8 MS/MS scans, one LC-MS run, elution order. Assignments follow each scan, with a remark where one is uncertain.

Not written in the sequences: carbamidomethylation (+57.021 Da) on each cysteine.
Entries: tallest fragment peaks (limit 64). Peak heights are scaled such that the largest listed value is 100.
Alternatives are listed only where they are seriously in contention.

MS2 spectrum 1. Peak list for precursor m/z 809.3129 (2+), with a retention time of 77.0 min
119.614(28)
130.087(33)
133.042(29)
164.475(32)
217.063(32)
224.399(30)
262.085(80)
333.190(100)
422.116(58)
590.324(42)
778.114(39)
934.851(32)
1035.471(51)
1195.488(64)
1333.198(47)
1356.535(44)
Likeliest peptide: M(+15.99)NCCSQDDSGIWK via the M+1 peak (confidence 90%)
Monoisotopic mass: 1615.6065 Da | Explained intensity: 62% | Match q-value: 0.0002 | From protein: Iron permease, FTR1-like protein (FTR1, A9U3F7)
Fragment matches:
130.087  y1-NH3
133.042  C(cam) immonium
262.085  b2
333.190  y2
422.116  b3
590.324  y5
1035.471  y9
1195.488  y10

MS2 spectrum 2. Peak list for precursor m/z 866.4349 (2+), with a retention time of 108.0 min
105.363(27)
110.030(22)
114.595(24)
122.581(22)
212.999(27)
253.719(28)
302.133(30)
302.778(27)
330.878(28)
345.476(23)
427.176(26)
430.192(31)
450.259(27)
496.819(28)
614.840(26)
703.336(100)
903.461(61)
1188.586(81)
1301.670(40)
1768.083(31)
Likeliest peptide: TAEQLDGLTVGGENAGAK via the M+1 peak (confidence 90%)
Monoisotopic mass: 1729.8483 Da | Explained intensity: 48% | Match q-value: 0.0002 | From protein: Translation machinery-associated protein 22 (LOC112289730, A9SEK1)
Fragment matches:
302.133  b3
430.192  b4
703.336  y8
903.461  y10
1188.586  y13
1301.670  y14

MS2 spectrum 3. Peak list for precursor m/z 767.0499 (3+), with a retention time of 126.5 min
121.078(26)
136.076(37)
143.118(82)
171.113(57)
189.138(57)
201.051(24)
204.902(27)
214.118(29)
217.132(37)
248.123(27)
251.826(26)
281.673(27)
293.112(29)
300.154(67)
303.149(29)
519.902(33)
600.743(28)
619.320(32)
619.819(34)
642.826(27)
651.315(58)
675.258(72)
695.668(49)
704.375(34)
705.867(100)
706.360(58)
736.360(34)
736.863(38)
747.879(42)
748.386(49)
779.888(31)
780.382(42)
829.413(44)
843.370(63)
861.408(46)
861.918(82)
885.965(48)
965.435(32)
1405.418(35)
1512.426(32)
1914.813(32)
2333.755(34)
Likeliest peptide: AVEYLYSGIPESAEM(+15.99)RPVGGR via the M+2 peak (confidence 90%)
Monoisotopic mass: 2296.1158 Da | Explained intensity: 38% | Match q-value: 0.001 | From protein: Ubiquitin receptor RAD23 (LOC112287222, A0A2K1JY94)
Fragment matches:
136.076  Y immonium
143.118  a2
171.113  b2
214.118  int. VGG
300.154  b3
619.320  y12-CH4SO++
619.819  y12-CH4SO++ iso1
651.315  y12++
736.360  y14++
736.863  y14++ iso1
747.879  y15-CH4SO++
748.386  y15-CH4SO++ iso1
779.888  y15++
829.413  y16-CH4SO++
861.408  y16++

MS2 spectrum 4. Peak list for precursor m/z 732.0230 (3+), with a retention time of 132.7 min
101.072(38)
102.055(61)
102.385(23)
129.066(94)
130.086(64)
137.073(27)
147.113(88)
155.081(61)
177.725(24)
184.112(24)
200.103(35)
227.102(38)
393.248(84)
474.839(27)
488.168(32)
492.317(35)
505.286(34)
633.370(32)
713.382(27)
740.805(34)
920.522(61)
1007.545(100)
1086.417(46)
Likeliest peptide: GAAPETDGEEEVSSNNIVFVK via the M+2 peak (confidence 90%)
Monoisotopic mass: 2191.0281 Da | Explained intensity: 68% | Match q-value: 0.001 | From protein: Heat shock 70 kDa protein 14 (LOC112276629, A0A2K1IF74)
Fragment matches:
101.072  a2
102.055  E immonium
129.066  b2
130.086  y1-NH3
147.113  y1
200.103  b3
227.102  int. PE
393.248  y3
492.317  y4
920.522  y8
1007.545  y9
1086.417  b11

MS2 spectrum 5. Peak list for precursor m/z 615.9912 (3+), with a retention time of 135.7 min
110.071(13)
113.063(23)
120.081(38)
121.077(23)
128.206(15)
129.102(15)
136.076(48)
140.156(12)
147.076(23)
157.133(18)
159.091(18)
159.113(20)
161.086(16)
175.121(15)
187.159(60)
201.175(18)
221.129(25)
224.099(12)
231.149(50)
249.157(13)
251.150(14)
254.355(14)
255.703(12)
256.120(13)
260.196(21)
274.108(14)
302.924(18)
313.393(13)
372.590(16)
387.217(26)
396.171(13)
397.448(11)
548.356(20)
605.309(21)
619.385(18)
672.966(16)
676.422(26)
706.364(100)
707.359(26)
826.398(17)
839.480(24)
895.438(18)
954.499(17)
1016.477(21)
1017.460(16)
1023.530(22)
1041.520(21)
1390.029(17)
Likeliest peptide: ALLHLAGYDSVTTEDLK (confidence 99%)
Monoisotopic mass: 1844.9520 Da | Error: -0.1 ppm | Explained intensity: 36% | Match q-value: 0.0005 | From protein: transketolase (LOC112282252, A0A2K1KHY8) | Peptide ends: one end was not made by the enzyme
Fragment matches:
110.071  H immonium
129.102  y1-H2O
136.076  Y immonium
157.133  a2
260.196  y2
548.356  b5
605.309  y5
619.385  b6
676.422  b7
706.364  y6
839.480  b8
954.499  b9
1023.530  b10-H2O
1041.520  b10

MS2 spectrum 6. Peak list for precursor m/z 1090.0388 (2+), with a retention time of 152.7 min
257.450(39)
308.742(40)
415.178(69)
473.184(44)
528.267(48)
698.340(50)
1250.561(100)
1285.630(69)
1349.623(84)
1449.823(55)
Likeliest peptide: DGIELSTIVGNDVSEQM(+15.99)VQK via the M+1 peak (confidence 60%)
Fragment matches:
415.178  b4
528.267  b5
698.340  b7-H2O
1250.561  y11
1285.630  y12-CH4SO
1349.623  y12

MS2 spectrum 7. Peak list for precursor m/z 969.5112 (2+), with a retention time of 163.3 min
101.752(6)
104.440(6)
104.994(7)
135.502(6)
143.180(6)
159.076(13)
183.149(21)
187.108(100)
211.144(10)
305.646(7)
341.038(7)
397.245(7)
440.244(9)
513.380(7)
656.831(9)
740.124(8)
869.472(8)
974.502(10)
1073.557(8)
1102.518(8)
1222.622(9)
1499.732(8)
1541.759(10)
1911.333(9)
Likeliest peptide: TGAPIYIEEM(+15.99)LHVAPIPA (confidence 85%)
Monoisotopic mass: 1936.9968 Da | Error: +5.7 ppm | Explained intensity: 63% | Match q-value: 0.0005 | From protein: Hydroperoxide lyase (hpl, Q8L6G1) | Peptide ends: one end was not made by the enzyme
Fragment matches:
159.076  b2
183.149  int. PI-CO
187.108  y2
211.144  int. PI
397.245  y4
440.244  b5
974.502  b9
1222.622  y11
1541.759  b14

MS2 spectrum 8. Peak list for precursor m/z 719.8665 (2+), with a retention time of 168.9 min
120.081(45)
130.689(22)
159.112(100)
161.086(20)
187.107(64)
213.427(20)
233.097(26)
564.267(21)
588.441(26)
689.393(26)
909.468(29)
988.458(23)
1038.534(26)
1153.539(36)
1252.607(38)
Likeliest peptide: SVVDELRPEFTF (confidence 90%)
Monoisotopic mass: 1437.7140 Da | Error: +3.1 ppm | Explained intensity: 65% | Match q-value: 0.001 | Peptide ends: one end was not made by the enzyme
Fragment matches:
120.081  F immonium
159.112  a2
187.107  b2
909.468  y7
1038.534  y8
1153.539  y9
1252.607  y10

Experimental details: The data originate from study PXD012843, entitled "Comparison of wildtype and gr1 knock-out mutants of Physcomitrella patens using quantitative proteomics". The sample material stems from Physcomitrium patens. Sample conditions: material: protonema; treatment: low light; mixed genotypes: wild type background (plastid roGFP2 sensor line) and gr1 knockout. Enzymatic digestion was performed using trypsin. Mass spectrometer: Q Exactive. Fragmentation method: HCD.